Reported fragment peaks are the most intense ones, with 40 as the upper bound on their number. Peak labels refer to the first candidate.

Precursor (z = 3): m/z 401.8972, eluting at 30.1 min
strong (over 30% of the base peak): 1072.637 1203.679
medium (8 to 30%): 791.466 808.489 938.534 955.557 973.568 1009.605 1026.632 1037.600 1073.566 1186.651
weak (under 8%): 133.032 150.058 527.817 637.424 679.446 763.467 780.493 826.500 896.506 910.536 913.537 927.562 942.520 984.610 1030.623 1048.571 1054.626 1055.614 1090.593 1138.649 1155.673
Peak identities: [(150.058, "y1 +M"), (1090.593, "y8"), (679.446, "b5"), (808.489, "b6 +E"), (955.557, "b7 +F"), (1054.626, "b8 +V"), (527.817, "b8++"), (1073.566, "y8-NH3"), (791.466, "b6-NH3"), (938.534, "b7-NH3"), (1037.600, "b8-NH3"), (780.493, "a6"), (927.562, "a7"), (1026.632, "a8"), (1203.679, "precursor")]
Candidate sequences:
  LPRRREFVM, probability 0.99
Modifications: none
Calculated monoisotopic mass: 1202.6706 Da
Share of listed intensity explained: 59%
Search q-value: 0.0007
Protein's organism: Homo sapiens
Residues whose order the peaks leave open: P2-R5

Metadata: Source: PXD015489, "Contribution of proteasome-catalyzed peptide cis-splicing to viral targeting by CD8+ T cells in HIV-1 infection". The sample was taken from Homo sapiens. Sample conditions: strain: C8166; material: T cell line cells; treatment: uninfected; extract: HLA class I-bound peptides (W6/32 immunoprecipitation). No protease digestion was performed before the peptides were measured. The data come from Orbitrap Fusion Lumos.